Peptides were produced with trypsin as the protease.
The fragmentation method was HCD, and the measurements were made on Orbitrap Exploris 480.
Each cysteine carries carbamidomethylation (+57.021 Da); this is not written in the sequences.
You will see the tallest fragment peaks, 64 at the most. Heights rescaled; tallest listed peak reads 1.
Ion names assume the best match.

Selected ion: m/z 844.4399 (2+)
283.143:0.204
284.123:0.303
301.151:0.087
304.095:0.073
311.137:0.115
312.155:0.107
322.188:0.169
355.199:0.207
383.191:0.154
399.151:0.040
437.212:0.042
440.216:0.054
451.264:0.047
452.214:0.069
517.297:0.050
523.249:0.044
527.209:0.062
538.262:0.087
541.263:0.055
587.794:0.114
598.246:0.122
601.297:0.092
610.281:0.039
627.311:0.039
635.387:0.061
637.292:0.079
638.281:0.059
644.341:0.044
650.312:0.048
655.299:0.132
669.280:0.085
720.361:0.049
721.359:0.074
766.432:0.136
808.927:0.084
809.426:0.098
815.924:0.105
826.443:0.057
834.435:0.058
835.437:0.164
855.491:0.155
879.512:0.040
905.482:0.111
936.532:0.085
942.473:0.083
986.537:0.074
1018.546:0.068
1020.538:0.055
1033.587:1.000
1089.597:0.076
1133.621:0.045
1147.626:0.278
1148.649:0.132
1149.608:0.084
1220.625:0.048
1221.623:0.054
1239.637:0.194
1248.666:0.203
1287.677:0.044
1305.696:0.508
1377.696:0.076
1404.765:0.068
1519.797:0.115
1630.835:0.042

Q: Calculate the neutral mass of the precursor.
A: In daltons, 1686.865, from (m/z − 1.00728) × 2.

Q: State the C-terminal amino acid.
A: Arginine, i.e. R.

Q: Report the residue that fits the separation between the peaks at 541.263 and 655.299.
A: Here the gap is 114.036, a match for asparagine (N) with its residue mass of 114.043.

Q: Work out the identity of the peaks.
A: 451.264 y3, 635.387 y5, 766.432 y6, 879.512 y7, 936.532 y8, 1033.587 y9, 517.297 y9++, 1147.626 y10, 1248.666 y11, 1305.696 y12, 1404.765 y13, 1519.797 y14, 808.927 y15++, 284.123 b3, 383.191 b4, 440.216 b5, 541.263 b6, 655.299 b7, 1287.677 y12-H2O, 644.341 y12-H2O++, 523.249 b6-H2O, 637.292 b7-H2O, 638.281 b7-NH3, 355.199 a4, 627.311 a7, 835.437 prec-H2O++, 312.155 internal-PDV, 809.426 y15++ isotope

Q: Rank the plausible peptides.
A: APDVGTNPGIMALLYR
Chance of being right: 90%

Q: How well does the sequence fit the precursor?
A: The m/z should be 844.4454 in theory, so the error is -6.6 ppm.

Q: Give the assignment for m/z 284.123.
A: m/z 284.123 is assigned as b3, that is, the first 3 residues (APD), charge 1+.

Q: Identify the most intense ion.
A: For m/z 1033.587, the assignment is y9: the last 9 residues (PGIMALLYR), charge 1+.